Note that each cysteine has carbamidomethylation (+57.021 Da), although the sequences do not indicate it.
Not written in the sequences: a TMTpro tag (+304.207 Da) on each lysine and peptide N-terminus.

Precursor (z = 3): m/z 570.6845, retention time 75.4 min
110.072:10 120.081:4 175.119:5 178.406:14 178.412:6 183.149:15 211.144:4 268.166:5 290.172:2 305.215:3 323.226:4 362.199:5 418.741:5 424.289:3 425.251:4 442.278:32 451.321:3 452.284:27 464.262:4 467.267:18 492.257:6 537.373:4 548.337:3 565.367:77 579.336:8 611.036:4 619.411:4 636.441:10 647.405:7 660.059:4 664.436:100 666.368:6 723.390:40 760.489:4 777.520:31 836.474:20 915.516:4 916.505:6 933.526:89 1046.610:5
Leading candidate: FLVIPLGSHPVAR
Reliability: high, 99%
Elemental formula: C75[13C]7H133N19[15N]2O18
Precursor error: +0.2 ppm
Bond coverage: 10 of 12
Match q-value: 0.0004
Source protein: Phosphofurin acidic cluster sorting protein 2 (PACS2, Q86VP3)
Taxon: Homo sapiens
Assigned peaks:
ion	m/z
imm. H	110.072
imm. F	120.081
y1	175.119
int. IP-28	183.149
int. IP	211.144
int. PLG	268.166
y5^2	290.172
tag ion	305.215
y7^2	362.199
y8^2	418.741
a1	424.289
y4-17	425.251
y4	442.278
b1	452.284
y9^2	467.267
int. PLGSH	492.257
a2	537.373
b2	565.367
y5	579.336
a3	636.441
b3	664.436
y6	666.368
y7	723.390
b4	777.520
y8	836.474
y9-18	915.516
y9-17	916.505
y9	933.526
y10	1046.610

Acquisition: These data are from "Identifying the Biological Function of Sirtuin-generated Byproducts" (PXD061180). The material is from Homo sapiens. The sample: strain: HCT116; material: cell lysate; extract: soluble fraction after 48-58 °C heat gradient; multiplexed treatments: water control, O-acetyl-ADP-ribose, ADP-ribose, nicotinamide, NAD, AMP (1 mM each). Digestion was done with trypsin. Data were collected with HCD fragmentation on Orbitrap Fusion Lumos.